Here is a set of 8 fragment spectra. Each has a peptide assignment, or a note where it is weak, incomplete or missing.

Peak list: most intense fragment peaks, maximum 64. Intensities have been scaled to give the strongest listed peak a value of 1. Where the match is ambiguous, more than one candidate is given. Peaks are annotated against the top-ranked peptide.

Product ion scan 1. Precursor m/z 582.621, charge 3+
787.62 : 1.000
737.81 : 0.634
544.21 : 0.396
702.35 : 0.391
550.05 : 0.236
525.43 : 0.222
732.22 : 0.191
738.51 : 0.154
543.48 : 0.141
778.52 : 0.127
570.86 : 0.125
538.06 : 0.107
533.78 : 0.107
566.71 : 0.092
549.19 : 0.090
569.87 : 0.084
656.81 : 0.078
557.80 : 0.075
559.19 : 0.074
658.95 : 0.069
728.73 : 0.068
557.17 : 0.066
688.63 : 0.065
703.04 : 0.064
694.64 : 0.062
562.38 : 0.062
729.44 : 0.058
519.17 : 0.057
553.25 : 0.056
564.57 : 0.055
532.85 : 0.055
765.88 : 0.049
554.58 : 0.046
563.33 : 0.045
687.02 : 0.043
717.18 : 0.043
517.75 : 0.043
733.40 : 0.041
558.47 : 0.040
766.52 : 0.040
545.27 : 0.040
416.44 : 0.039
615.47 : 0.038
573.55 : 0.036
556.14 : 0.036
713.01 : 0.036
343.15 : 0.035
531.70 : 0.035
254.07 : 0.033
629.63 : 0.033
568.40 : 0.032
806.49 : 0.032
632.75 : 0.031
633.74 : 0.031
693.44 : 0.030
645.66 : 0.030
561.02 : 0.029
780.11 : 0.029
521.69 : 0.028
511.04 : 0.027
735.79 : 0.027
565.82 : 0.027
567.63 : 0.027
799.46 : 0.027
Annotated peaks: 806.49 y7, 702.35 y12++, 737.81 y13++, 787.62 y14++, 525.43 y14+++, 343.15 b4, 544.21 b10++, 778.52 y14-H2O++, 550.05 prec-H3PO4+++
Proposed peptides:
1. ATVASSS(ph)QKFQDLGVK | 0.65
2. ATVAS(ph)SSQKFQDLGVK | 0.20
3. ATVASS(ph)SQKFQDLGVK | 0.15
The doubt is over which residue is modified.
Neutral mass: 1744.841 Da

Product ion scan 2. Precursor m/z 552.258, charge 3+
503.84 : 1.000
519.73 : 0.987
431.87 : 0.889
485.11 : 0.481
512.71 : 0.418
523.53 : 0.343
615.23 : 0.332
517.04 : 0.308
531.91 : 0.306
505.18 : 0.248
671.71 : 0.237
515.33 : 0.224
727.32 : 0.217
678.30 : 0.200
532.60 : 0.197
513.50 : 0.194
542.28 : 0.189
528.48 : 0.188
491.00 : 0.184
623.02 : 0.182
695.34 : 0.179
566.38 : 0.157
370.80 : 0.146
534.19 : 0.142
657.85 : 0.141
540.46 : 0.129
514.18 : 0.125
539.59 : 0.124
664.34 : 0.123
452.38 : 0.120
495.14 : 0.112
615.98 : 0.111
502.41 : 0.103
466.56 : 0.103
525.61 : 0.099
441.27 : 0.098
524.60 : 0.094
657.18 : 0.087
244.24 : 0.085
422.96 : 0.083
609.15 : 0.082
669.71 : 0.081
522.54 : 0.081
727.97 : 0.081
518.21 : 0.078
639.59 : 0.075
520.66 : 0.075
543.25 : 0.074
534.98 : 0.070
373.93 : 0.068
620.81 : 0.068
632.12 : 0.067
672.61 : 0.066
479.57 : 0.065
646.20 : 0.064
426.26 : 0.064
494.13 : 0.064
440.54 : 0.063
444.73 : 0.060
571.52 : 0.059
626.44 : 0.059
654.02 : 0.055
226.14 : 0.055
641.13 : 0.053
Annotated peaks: 244.24 y2, 609.15 y5, 431.87 y7++, 615.23 y10++, 426.26 b4, 626.44 b6, 226.14 y2-H2O, 494.13 y4-H2O, 695.34 b7-H3PO4, 495.14 y4-NH3 or b5-H2O, 623.02 b11++ or y11-H3PO4++, 519.73 prec-H3PO4+++
Proposed peptides:
1. SPQLSLS(ph)PRPTS(ph)PK | 0.80
2. SPQLSLS(ph)PRPT(ph)SPK | 0.20
The doubt is over which residue is modified.
Neutral mass: 1653.752 Da

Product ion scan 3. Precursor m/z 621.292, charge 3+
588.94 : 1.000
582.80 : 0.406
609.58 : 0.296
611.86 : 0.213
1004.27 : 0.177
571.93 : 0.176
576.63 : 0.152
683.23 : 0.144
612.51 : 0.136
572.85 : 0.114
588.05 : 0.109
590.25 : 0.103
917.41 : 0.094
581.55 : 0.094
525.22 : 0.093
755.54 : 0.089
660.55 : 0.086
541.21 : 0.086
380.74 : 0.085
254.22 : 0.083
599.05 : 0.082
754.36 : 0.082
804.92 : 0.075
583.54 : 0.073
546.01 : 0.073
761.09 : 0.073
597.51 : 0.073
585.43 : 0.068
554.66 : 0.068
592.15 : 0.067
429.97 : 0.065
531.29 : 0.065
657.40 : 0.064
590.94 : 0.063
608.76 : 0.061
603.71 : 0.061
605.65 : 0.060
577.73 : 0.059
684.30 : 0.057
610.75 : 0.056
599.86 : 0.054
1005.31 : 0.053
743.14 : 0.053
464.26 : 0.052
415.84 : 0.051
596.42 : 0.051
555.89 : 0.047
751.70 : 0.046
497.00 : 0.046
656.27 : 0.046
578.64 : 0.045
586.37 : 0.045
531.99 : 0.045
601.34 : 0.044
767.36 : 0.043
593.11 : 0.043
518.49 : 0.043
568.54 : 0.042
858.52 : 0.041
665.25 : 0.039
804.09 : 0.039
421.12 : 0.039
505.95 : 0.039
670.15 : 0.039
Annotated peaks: 525.22 y5, 612.51 y6, 683.23 y7, 754.36 y8, 917.41 y9, 1004.27 y10, 657.40 y13++, 254.22 b2, 590.25 b10++, 585.43 y7-H3PO4, 665.25 y7-H2O, 656.27 y8-H3PO4, 505.95 b9-H3PO4++, 541.21 b10-H3PO4++, 581.55 b10-H2O++, 660.55 b12-H2O++, 761.09 b15-H3PO4++, 588.94 prec-H3PO4+++, 684.30 y7 isotope, 1005.31 y10 isotope
Proposed peptides:
1. RPKS(ph)PLVSYAASGGS(ph)PK | 0.90
2. RPKS(ph)PLVSYAAS(ph)GGSPK | 0.05
The doubt is over which residue is modified.
Chemical formula: C75H126N22O29P2; Neutral mass: 1860.854 Da; Stretches of unproven order: R1-P2, K3-S4, P5-V7, G13-K17

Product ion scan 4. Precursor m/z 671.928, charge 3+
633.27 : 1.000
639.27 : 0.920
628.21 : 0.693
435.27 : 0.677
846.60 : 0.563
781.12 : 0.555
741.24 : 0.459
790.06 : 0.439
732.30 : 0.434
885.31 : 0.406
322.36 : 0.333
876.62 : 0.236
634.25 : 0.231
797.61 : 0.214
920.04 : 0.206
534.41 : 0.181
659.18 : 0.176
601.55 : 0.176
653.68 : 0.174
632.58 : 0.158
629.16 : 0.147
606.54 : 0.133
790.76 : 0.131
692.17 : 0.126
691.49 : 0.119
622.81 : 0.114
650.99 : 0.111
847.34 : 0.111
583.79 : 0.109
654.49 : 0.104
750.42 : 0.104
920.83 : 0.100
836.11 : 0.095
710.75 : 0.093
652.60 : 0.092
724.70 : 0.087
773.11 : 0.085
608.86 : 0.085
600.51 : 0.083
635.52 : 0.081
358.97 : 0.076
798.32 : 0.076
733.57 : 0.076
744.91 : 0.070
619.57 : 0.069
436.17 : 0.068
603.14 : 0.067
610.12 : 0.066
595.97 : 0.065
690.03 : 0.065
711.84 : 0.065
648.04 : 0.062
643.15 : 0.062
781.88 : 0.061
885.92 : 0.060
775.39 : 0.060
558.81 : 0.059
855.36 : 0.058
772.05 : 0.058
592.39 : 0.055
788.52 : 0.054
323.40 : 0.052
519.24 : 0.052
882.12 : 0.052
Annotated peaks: 322.36 y2, 435.27 y3, 534.41 y4, 635.52 y5, 750.42 y6, 652.60 y10++, 744.91 y13++, 885.31 y16++, 790.06 b15++, 846.60 b16++, 519.24 b11-H3PO4++, 583.79 b12-H3PO4++, 639.27 prec-H3PO4+++, 436.17 y3 isotope
Proposed peptides:
1. (ac)-AMGS(ph)GGAGS(ph)EQEDTVLFR | 0.95
Chemical formula: C76H122N22O36P2S; Neutral mass: 2012.762 Da; Stretches of unproven order: A1-M2, G3-G5, G6-G8, S9-E12, F17-R18

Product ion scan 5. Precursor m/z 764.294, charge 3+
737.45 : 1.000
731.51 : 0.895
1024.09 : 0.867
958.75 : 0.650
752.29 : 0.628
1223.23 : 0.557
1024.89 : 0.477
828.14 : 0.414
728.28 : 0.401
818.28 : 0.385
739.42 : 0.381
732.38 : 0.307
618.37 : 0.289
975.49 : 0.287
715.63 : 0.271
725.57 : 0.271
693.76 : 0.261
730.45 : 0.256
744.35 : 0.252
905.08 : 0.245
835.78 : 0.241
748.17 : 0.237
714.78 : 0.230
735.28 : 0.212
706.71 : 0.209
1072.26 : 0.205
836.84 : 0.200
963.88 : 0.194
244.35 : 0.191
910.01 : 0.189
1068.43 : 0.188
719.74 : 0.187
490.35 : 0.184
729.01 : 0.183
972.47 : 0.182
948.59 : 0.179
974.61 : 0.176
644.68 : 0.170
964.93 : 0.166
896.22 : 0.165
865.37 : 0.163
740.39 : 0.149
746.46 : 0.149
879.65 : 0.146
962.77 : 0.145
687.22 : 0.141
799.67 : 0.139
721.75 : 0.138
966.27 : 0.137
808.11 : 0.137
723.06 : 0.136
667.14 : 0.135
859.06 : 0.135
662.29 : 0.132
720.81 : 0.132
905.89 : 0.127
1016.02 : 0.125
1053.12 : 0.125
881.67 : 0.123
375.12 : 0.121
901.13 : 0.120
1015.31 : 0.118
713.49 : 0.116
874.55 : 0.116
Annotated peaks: 375.12 y3, 618.37 y5, 818.28 y7, 1068.43 y9, 667.14 b6, 1223.23 b10, 693.76 b11++, 737.45 b12++, 901.13 b15++, 958.75 b16++, 963.88 y17-H3PO4++, 644.68 b11-H3PO4++, 728.28 b12-H2O++, 910.01 b16-H3PO4++, 975.49 b17-H3PO4++, 1015.31 b17-H2O++, 828.14 b14-H2O++ or y14-H3PO4++, 1024.09 b17++ or b18-H3PO4++
Proposed peptides:
1. S(ph)VASNQS(ph)EMEYSSLQDMPK | 0.40
2. S(ph)VAS(ph)NQSEMEYSSLQDMPK | 0.35
3. SVAS(ph)NQS(ph)EMEYSSLQDMPK | 0.25
The doubt is over which residue is modified.
Neutral mass: 2289.860 Da

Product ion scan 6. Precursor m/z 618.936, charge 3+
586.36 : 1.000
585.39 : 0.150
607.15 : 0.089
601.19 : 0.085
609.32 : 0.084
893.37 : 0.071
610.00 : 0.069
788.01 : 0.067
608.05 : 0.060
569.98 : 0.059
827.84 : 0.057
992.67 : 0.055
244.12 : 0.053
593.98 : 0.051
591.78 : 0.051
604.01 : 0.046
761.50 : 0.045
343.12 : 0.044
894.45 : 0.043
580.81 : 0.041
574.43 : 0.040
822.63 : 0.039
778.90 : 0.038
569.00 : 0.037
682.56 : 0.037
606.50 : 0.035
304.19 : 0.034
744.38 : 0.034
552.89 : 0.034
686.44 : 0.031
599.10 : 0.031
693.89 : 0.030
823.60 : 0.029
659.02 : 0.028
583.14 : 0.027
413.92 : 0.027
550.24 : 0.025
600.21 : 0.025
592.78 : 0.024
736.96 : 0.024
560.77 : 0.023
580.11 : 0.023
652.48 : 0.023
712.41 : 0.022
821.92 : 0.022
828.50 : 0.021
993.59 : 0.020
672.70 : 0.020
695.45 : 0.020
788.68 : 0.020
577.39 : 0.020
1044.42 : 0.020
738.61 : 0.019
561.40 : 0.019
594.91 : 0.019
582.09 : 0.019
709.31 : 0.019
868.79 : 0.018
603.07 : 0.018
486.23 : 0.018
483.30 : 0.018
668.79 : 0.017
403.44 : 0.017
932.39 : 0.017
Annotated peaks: 601.19 y6, 585.39 y11++, 693.89 y13++, 744.38 y14++, 827.84 y15++, 778.90 y15-H3PO4++, 586.36 prec-H3PO4+++
Proposed peptides:
1. SIS(ph)TC(cam)GPLDKDDPGGQK | 0.70
2. S(ph)ISTC(cam)GPLDKDDPGGQK | 0.15
The doubt is over which residue is modified.
Neutral mass: 1853.786 Da

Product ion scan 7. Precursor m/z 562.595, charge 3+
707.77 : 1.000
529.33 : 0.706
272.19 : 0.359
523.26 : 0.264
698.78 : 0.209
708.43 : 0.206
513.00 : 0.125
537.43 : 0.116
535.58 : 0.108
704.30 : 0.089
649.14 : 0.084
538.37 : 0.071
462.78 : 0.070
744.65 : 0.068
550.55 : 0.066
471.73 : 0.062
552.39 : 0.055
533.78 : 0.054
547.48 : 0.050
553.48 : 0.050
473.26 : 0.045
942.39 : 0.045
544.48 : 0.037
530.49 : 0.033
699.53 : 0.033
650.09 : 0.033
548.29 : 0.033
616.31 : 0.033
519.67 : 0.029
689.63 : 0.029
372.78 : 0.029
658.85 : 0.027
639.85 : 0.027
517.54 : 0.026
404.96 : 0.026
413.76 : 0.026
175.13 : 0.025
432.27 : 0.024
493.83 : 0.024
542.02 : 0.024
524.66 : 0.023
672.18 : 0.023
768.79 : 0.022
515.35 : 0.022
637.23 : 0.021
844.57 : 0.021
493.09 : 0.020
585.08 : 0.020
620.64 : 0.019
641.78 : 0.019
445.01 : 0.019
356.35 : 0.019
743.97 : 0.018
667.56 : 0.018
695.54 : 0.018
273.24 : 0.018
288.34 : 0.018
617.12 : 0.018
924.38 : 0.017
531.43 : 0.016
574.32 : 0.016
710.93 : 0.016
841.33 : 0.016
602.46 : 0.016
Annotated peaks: 175.13 y1, 272.19 y2, 841.33 b7, 942.39 b8, 707.77 b12++, 698.78 b12-H2O++
Proposed peptides:
1. HKSSSS(ph)FTPFIDPR | 0.40
2. HKSSS(ph)SFTPFIDPR | 0.20
3. HKSSSSFT(ph)PFIDPR | 0.15
4. HKSS(ph)SSFTPFIDPR | 0.15
The doubt is over which residue is modified.
Neutral mass: 1684.763 Da

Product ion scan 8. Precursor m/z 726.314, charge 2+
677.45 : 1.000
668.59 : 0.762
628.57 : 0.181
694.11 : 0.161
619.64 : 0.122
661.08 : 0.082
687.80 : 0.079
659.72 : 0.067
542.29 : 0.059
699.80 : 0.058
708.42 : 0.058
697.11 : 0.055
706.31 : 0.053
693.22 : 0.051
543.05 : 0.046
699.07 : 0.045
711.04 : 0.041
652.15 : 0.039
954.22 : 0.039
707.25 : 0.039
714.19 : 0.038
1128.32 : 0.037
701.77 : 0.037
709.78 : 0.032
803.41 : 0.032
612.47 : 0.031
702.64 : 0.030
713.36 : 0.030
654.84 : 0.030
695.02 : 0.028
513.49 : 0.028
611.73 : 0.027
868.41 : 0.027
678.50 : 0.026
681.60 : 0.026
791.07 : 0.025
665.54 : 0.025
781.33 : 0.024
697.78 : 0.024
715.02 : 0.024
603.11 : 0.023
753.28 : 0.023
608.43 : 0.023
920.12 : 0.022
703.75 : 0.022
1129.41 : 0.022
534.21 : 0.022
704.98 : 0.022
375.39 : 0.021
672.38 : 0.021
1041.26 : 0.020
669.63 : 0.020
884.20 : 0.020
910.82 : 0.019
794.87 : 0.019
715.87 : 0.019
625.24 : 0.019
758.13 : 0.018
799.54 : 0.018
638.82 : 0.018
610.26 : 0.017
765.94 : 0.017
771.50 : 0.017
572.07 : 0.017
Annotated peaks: 542.29 y4, 954.22 y8, 1041.26 y9, 1128.32 y10, 694.11 a7, 661.08 b12++ or y12-H2O++, 677.45 prec-H3PO4++, 1129.41 y10 isotope
Proposed peptides:
1. LPISSGS(ph)TSS(ph)SRI | 0.35
2. LPISSGS(ph)TSSS(ph)RI | 0.10
3. LPISSGST(ph)SS(ph)SRI | 0.10
4. LPISS(ph)GSTSS(ph)SRI | 0.05
The doubt is over which residue is modified.
Neutral mass: 1450.613 Da

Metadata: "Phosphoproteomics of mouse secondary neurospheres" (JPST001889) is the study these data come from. Species: Mus musculus. Proteins extracted from secondary neurospheres, digested, phosphopeptides enriched by HAMMOC (hydroxy acid-modified metal oxide chromatography), label-free nanoLC-MS/MS on LTQ Orbitrap, Mascot search, phosphopeptide peak areas clustered. The sample was digested using trypsin. Data were collected on LTQ Orbitrap. Fragment masses are of low resolution, good to about 0.5 m/z.